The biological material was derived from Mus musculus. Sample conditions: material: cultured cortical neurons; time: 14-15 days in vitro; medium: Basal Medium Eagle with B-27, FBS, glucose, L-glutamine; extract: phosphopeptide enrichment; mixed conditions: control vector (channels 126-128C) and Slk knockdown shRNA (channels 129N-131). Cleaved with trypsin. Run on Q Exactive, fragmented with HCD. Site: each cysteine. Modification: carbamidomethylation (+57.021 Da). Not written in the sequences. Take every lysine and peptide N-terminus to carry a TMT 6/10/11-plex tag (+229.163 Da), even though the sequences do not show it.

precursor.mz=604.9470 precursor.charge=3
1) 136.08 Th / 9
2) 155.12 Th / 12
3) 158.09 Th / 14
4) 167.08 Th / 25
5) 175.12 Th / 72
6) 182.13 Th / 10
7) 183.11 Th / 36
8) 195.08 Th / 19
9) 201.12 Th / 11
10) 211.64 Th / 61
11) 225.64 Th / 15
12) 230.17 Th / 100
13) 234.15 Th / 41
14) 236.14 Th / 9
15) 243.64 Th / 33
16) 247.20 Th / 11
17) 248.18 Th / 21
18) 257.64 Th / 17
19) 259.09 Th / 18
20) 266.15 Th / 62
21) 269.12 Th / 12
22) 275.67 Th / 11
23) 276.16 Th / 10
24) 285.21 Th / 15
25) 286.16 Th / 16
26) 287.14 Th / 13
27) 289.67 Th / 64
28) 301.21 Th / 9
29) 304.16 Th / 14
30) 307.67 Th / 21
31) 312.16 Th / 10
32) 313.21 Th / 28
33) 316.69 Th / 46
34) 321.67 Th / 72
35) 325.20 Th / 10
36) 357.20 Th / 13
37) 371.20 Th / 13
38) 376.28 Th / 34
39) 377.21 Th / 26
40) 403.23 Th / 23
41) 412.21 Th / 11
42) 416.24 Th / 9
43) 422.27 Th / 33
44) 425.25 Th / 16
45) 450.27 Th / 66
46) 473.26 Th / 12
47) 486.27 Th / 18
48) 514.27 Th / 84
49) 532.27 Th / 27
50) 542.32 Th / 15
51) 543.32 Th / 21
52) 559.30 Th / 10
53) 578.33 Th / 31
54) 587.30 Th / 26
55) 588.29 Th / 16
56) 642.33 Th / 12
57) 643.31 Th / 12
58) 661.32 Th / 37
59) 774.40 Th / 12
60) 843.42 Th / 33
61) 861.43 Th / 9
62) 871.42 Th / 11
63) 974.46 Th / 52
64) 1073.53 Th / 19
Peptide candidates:
#1 M[Oxidation]HQVMS[Phospho]IEEVER	confident, 99%
Error: +2.3 ppm; Explained intensity: 47%; Bonds covered: 10 of 11
Annotated peaks: y1 at 175.12, y2 at 304.16, y3 at 403.23, y4 at 532.27, y5 at 661.32, y6 at 774.40, b1 at 377.21, b2 at 514.27, b2++ at 257.64, b3 at 642.33, b3++ at 321.67, b4++ at 371.20, y1-NH3 at 158.09, y2-NH3 at 287.14, y5-H2O at 643.31, y7-H3PO4 at 843.42, y8-H3PO4 at 974.46, y9-H3PO4 at 1073.53, b2-CH4SO at 450.27, b3-CH4SO at 578.33, a2 at 486.27, tag ion at 230.17